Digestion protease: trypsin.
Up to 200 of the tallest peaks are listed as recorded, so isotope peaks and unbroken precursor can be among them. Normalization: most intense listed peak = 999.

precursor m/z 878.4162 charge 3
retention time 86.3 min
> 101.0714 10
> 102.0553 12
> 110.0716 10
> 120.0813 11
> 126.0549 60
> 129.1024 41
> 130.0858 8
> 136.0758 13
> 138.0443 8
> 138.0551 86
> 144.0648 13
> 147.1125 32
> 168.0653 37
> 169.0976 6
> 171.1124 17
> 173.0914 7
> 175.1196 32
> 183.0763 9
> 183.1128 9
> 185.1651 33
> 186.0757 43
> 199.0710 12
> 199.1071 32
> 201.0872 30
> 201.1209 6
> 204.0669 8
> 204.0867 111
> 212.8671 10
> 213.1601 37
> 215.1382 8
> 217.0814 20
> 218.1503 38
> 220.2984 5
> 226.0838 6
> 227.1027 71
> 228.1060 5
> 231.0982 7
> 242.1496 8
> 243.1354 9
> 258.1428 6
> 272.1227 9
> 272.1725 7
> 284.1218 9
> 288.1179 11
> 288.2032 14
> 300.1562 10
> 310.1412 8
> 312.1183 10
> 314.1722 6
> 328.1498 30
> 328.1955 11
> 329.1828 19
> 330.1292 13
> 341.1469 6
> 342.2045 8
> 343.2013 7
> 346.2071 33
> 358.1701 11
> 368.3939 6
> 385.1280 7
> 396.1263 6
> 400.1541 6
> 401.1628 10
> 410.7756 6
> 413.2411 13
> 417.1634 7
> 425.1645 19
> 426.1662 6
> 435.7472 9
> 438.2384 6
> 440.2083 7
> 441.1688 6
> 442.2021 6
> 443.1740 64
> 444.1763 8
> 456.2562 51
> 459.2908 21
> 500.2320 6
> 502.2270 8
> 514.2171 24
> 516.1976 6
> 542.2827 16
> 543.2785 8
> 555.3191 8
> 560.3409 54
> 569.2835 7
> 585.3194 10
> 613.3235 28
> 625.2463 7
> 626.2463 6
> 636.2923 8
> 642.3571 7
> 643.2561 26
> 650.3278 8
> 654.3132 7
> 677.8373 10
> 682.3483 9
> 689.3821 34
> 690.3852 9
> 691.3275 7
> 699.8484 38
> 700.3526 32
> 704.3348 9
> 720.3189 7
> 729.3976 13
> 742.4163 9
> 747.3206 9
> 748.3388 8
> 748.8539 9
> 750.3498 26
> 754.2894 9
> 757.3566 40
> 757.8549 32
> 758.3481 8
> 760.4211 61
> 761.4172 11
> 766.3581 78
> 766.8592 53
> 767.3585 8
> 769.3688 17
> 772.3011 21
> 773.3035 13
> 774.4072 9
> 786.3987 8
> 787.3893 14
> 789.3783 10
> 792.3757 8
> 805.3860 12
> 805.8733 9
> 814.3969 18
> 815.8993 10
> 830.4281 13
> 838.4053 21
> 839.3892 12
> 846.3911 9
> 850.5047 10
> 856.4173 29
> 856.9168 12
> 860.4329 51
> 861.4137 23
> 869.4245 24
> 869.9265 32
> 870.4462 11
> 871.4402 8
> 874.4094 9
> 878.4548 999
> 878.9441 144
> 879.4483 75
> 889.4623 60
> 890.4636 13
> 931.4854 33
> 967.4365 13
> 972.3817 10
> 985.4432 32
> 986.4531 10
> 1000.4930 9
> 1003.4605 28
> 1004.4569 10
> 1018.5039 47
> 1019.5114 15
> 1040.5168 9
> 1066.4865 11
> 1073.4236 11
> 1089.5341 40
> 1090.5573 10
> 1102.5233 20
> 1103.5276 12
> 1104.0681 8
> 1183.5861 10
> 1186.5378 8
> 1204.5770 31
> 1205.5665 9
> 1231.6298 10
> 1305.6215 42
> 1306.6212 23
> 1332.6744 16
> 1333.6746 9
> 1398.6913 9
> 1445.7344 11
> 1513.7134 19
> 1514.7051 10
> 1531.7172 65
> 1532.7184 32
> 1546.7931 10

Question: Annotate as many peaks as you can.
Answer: {"147.1125": "y1 +K", "218.1503": "y2 +A", "346.2071": "y3 +Q", "459.2908": "y4 +L", "560.3409": "y5 +T", "689.3821": "y6 +E", "760.4211": "y7 +A", "889.4623": "y8 +E", "1018.5039": "y9 +E", "1089.5341": "y10 +A", "1204.5770": "y11 +D", "1305.6215": "y12 +T", "1531.7172": "y14 +PE", "766.3581": "y14++", "815.8993": "y15++ +V", "967.4365": "y18++ +SSE", "213.1601": "b2 +VL", "342.2045": "b3 +E", "413.2411": "b4 +A", "542.2827": "b5 +E", "613.3235": "b6 +A", "787.3893": "b8 +SS", "874.4094": "b9 +S", "1003.4605": "b10 +E", "1102.5233": "b11 +V", "129.1024": "y1-H2O", "130.0858": "y1-NH3", "201.1209": "y2-NH3", "328.1955": "y3-H2O", "329.1828": "y3-NH3", "742.4163": "y7-H2O", "1000.4930": "y9-H2O", "1513.7134": "y14-H2O", "757.3566": "y14-H2O++", "682.3483": "b7-H2O", "769.3688": "b8-H2O", "856.4173": "b9-H2O", "985.4432": "b10-H2O", "185.1651": "a2", "173.0914": "EA-CO internal", "183.0763": "EA-H2O internal", "199.0710": "SE-H2O internal", "199.1071": "PE-CO internal", "201.0872": "EA internal", "215.1382": "TL internal", "217.0814": "SE internal", "227.1027": "PE internal", "231.0982": "ET internal", "242.1496": "LQ internal", "243.1354": "LE internal", "272.1227": "AEA internal", "288.1179": "EAS internal", "310.1412": "PET-H2O internal", "312.1183": "EAE-H2O internal", "314.1722": "LEA internal", "328.1498": "PET internal", "330.1292": "EAE internal", "417.1634": "ETDA internal", "514.2171": "PETDA internal", "643.2561": "PETDAE internal", "101.0714": "Imm-Q", "102.0553": "Imm-E", "228.1060": "PE internal isotope", "690.3852": "y6 isotope", "757.8549": "y14-H2O++ isotope", "766.8592": "y14++ isotope", "767.3585": "y14++ 2nd isotope", "890.4636": "y8 isotope", "986.4531": "b10-H2O isotope", "1004.4569": "b10 isotope", "1019.5114": "y9 isotope", "1103.5276": "b11 isotope", "1306.6212": "y12 isotope", "1514.7051": "y14-H2O isotope", "1532.7184": "y14 isotope"}

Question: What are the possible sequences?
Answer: VLEAEASSSEVPETDAEEAETLQAK [0.99]